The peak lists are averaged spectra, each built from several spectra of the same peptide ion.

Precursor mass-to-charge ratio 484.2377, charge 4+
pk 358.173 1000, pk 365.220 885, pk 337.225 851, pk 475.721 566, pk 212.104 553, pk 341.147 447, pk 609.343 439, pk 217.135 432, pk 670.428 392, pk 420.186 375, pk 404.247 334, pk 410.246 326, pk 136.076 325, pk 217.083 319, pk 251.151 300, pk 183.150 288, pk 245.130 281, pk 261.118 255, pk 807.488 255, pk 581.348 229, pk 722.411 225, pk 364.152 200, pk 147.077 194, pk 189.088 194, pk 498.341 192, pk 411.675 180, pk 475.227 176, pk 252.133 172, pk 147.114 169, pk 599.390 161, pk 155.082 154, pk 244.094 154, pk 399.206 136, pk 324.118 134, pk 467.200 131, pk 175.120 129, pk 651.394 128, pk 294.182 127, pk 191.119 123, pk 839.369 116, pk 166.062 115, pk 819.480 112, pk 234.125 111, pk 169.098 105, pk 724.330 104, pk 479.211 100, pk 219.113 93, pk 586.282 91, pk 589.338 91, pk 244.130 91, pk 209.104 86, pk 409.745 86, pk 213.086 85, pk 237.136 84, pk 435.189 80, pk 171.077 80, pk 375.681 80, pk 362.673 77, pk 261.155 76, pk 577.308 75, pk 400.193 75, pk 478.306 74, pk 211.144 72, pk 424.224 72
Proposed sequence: SEF[+0.9840]AENDAYVHATPLIR
Reliability: 90%
Mods: deamidation on F3
Elemental formula: C86H128N22O29
Theoretical neutral mass: 1932.9218 Da
Species: Escherichia coli
Peaks accounted for:
m/z 136.08: Imm-Y
m/z 175.12: y1
m/z 189.09: a2
m/z 217.08: b2
m/z 404.25: y7(2+)
m/z 498.34: y4
m/z 599.39: y5
m/z 670.43: y6
m/z 807.49: y7

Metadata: Taxonomy: Escherichia coli. Method used for fragmentation: HCD.